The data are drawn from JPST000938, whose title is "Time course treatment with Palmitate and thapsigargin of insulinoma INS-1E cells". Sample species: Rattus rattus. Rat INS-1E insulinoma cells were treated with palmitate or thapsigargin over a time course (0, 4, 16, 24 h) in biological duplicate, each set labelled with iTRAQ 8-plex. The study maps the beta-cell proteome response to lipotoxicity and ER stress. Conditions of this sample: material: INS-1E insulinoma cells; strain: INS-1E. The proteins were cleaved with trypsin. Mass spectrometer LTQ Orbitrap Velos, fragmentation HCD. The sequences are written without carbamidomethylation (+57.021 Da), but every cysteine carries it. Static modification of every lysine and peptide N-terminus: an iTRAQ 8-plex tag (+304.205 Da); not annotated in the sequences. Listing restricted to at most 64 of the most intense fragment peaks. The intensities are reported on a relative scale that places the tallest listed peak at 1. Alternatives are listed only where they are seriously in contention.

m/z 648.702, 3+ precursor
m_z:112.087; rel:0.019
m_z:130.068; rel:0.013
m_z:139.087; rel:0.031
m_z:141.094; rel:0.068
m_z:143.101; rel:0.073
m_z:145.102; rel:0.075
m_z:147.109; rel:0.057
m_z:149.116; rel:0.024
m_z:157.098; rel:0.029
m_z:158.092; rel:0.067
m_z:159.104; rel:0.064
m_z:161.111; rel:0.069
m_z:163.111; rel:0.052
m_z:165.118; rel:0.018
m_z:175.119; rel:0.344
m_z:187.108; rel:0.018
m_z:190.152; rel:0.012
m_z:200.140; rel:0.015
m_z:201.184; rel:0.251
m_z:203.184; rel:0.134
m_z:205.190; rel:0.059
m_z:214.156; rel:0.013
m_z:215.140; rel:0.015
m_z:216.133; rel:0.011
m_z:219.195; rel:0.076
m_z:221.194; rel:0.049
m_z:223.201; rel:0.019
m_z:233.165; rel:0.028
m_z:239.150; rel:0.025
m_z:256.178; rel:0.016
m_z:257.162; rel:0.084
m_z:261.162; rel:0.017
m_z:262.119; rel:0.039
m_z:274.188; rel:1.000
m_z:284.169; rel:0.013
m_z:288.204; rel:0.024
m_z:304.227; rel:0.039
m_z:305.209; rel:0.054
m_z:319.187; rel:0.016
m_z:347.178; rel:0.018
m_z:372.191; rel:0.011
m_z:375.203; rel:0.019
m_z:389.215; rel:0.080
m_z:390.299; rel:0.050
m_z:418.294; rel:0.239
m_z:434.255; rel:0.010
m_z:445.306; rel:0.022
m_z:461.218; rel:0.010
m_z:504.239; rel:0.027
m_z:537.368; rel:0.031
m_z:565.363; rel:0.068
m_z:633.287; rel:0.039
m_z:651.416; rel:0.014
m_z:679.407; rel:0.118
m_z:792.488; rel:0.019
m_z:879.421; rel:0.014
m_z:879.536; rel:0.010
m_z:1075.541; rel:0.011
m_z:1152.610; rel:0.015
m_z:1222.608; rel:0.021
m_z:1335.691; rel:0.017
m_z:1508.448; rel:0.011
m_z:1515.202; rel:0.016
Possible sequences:
1. LFNLSKEDDVR [0.99]
Mods: only the fixed ones | Elemental formula: C72[13C]14H142N22[15N]2O26 | Theoretical neutral mass: 1943.0937 Da | Explained intensity: 60% | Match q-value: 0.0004
Fragment assignments: {"274.19": "y2", "175.12": "y1", "418.29": "b1", "679.41": "b3", "257.16": "y2-NH3", "389.22": "y3", "565.36": "b2", "158.09": "y1-NH3", "305.21": "tag ion", "390.30": "a1", "633.29": "y5", "262.12": "FN internal", "537.37": "a2", "504.24": "y4", "792.49": "b4", "375.20": "FNL internal", "112.09": "R-NH3 immonium", "256.18": "y2-H2O", "1152.61": "y7", "651.42": "a3", "372.19": "y3-NH3", "879.54": "b5"}